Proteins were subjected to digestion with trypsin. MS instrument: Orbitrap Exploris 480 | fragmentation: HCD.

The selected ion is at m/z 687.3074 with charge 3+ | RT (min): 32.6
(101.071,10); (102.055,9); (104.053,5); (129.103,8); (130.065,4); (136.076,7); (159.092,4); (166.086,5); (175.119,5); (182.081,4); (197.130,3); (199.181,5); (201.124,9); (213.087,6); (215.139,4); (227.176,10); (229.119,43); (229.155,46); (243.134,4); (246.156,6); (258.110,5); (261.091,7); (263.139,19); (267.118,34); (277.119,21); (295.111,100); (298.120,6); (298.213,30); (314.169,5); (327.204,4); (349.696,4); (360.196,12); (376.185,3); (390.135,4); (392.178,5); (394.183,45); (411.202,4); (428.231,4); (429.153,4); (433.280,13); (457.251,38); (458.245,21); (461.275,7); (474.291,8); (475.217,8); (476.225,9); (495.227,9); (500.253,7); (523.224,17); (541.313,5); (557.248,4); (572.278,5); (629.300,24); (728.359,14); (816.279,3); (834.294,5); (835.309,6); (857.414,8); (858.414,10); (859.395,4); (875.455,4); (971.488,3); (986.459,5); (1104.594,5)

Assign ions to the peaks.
{"y1 +R": 175.119, "y2 +A": 246.156, "y3 +N": 360.196, "y4 +P": 457.251, "y5 +D": 572.278, "y6 +G": 629.300, "y7 +V": 728.359, "y8 +E": 857.414, "b6": 834.294, "b2-H2O": 298.120, "b3-H2O": 429.153, "b6-H2O": 816.279, "a1": 102.055, "immonium Q": 101.071, "immonium M": 104.053, "immonium W": 159.092}

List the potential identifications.
EWMEEELQQEVGDPNAR (prob. 0.99)

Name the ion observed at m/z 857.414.
The m/z 857.414 peak is y8, meaning the last 8 residues (EVGDPNAR), charge 1+.

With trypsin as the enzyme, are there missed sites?
The peptide contains none.

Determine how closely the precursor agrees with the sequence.
Calculated m/z 687.3057 implies an error of +2.5 ppm.